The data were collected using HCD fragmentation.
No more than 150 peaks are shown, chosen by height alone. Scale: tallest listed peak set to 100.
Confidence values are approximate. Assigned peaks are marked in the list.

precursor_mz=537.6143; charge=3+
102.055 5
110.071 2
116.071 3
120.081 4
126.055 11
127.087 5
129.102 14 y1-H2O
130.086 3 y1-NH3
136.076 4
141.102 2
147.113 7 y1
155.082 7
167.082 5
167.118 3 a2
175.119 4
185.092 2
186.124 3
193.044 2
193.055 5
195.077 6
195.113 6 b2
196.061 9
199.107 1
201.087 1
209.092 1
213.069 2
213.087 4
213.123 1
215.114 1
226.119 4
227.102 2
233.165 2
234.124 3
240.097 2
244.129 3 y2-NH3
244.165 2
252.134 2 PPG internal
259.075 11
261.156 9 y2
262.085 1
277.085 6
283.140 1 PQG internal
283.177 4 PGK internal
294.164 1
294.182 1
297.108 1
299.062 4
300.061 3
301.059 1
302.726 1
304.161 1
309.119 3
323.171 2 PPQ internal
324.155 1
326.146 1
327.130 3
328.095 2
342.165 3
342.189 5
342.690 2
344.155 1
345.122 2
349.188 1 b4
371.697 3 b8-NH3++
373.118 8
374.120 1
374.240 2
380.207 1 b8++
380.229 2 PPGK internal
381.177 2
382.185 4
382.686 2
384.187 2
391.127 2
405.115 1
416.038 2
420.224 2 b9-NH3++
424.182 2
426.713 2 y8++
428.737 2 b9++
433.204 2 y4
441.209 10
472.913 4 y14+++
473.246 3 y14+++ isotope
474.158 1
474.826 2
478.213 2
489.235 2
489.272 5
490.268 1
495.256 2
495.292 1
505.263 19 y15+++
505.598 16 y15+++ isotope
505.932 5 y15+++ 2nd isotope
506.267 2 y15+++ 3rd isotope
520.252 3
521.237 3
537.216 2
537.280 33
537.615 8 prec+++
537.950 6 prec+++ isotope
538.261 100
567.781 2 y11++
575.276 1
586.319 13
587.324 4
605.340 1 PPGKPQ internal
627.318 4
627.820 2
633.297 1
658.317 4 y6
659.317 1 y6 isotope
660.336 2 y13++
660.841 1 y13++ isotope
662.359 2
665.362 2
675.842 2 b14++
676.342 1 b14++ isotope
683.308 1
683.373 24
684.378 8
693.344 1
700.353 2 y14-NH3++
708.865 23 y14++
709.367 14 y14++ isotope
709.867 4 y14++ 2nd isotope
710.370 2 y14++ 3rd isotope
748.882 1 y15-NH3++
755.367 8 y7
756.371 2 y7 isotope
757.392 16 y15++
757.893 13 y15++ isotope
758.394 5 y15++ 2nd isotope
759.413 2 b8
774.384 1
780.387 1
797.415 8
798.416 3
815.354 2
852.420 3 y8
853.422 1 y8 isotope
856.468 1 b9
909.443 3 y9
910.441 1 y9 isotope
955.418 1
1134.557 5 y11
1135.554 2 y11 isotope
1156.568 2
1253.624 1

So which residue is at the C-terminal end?
K, that is, lysine.

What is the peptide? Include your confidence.
PPPGKPQGPPPQGDNK
Est. probability: 0.99